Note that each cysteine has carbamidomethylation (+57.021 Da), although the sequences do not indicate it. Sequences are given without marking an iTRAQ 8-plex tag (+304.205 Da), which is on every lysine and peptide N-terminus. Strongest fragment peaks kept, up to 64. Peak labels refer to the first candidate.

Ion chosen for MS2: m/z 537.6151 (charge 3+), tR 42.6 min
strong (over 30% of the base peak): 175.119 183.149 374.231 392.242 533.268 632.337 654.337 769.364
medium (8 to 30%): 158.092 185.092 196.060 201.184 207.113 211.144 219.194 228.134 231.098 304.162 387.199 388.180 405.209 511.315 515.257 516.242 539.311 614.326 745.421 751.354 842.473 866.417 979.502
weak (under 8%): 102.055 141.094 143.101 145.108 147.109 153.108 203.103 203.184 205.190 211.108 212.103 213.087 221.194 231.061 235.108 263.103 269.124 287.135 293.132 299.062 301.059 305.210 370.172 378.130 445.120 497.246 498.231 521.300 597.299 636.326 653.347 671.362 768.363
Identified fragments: 175.119 y1 +R, 304.162 y2 +E, 405.209 y3 +T, 533.268 y4 +Q, 632.337 y5 +V, 745.421 y6 +I, 842.473 y7 +P, 392.242 b1 +S, 539.311 b2 +F, 654.337 b3 +D, 769.364 b4 +D, 866.417 b5 +P, 979.502 b6 +I, 158.092 y1-NH3, 287.135 y2-NH3, 387.199 y3-H2O, 388.180 y3-NH3, 515.257 y4-H2O, 516.242 y4-NH3, 614.326 y5-H2O, 521.300 b2-H2O, 636.326 b3-H2O, 751.354 b4-H2O, 511.315 a2, 183.149 internal-PI-CO, 185.092 internal-DP-CO, 203.103 internal-TE-CO, 211.144 internal-PI, 213.087 internal-DP, 228.134 internal-VQ, 231.061 internal-DD, 231.098 internal-TE, 235.108 internal-FD-CO, 263.103 internal-FD, 378.130 internal-FDD, 102.055 immonium E, 305.210 intact tag
Top candidate: SFDDPIVQTER (99%)
Elemental formula: C63[13C]7H111N18[15N]O24
Error: -1.2 ppm
Matched intensity: 77%
Backbone bonds with an ion: 10 of 10
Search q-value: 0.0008
Residues the ladder does not order: none

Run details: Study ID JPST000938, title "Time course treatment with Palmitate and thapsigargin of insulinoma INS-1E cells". This sample is of Rattus rattus origin. Sample details: material: INS-1E insulinoma cells; strain: INS-1E. Digested with trypsin. Instrument: LTQ Orbitrap Velos, HCD.